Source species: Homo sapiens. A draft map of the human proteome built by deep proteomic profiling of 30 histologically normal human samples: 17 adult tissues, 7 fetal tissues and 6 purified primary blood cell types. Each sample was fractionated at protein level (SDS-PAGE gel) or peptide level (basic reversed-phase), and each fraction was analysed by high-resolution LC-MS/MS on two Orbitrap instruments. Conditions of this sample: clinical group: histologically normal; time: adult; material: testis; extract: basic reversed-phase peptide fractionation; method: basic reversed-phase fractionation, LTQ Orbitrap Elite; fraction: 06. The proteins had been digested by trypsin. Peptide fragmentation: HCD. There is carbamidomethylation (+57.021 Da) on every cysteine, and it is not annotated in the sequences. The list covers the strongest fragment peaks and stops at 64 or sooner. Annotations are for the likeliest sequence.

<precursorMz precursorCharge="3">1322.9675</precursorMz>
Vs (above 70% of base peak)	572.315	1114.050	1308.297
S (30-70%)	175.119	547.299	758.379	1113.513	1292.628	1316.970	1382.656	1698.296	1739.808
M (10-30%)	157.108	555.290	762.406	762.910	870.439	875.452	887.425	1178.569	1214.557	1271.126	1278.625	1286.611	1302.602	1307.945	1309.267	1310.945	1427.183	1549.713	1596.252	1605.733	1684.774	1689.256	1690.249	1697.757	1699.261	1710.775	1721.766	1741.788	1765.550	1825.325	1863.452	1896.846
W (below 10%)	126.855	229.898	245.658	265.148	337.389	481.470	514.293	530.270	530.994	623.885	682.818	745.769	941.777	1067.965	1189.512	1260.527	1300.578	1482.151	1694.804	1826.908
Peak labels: 175.119 [y1], 572.315 [y5], 758.379 [y7], 887.425 [y8], 1113.513 [y10], 1214.557 [y11], 1382.656 [y13], 1739.808 [y16], 547.299 [b4], 870.439 [b7], 762.406 [b13 2+], 875.452 [b15 2+], 1114.050 [b19 2+], 1178.569 [b20 2+], 1292.628 [b22 2+], 1427.183 [b25 2+], 157.108 [y1-H2O], 555.290 [y5-NH3], 682.818 [y13-H2O 2+], 530.270 [b4-NH3], 265.148 [b4-H2O 2+], 1596.252 [b28-NH3 2+], 1316.970 [prec-NH3 3+], 762.910 [b13 2+ M+1]
Leading candidate: RYVQPPEVIGPMRPEQFSDEVEPATPEEGEPATQR selected as M+1, good
Mods: none
Monoisotopic mass: 3964.8901 Da
Explained intensity: 58%
Bonds covered: 13 of 34
Measured neutral mass: 3965.881 Da (M+1 peak)
Stretches of unproven order: R1-Q4, P5-E7, V8-R13, P14-E15, Q16-D19, V21-E22, P23-A24, P26-E27, G29-E30, P31-Q34